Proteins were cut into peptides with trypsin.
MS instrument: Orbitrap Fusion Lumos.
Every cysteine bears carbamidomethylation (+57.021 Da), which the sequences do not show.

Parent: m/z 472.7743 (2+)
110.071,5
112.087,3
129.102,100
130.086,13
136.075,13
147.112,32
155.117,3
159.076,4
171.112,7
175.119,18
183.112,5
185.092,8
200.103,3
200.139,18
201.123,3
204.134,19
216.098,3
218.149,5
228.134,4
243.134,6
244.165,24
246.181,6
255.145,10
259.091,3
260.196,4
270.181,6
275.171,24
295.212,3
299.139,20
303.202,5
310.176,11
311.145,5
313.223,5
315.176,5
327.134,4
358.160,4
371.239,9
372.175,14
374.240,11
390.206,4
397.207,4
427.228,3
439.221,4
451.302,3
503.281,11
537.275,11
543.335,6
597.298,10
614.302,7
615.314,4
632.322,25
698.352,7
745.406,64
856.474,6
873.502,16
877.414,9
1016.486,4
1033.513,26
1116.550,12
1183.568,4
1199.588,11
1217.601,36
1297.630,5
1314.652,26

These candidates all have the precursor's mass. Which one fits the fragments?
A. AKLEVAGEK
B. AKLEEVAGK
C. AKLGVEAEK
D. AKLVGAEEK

B. Looking at matched b and y ions, we get 7 for A, 10 for B, 6 for C and 6 for D.

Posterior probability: 0.99
Peak identities: {"147.112": "y1", "204.134": "y2", "275.171": "y3", "374.240": "y4", "503.281": "y5", "632.322": "y6", "745.406": "y7", "873.502": "y8", "200.139": "b2", "313.223": "b3", "129.102": "y1-H2O", "130.086": "y1-NH3", "856.474": "y8-NH3", "183.112": "b2-NH3", "295.212": "b3-H2O", "228.134": "VAG internal", "358.160": "EEV internal", "372.175": "LEE internal"}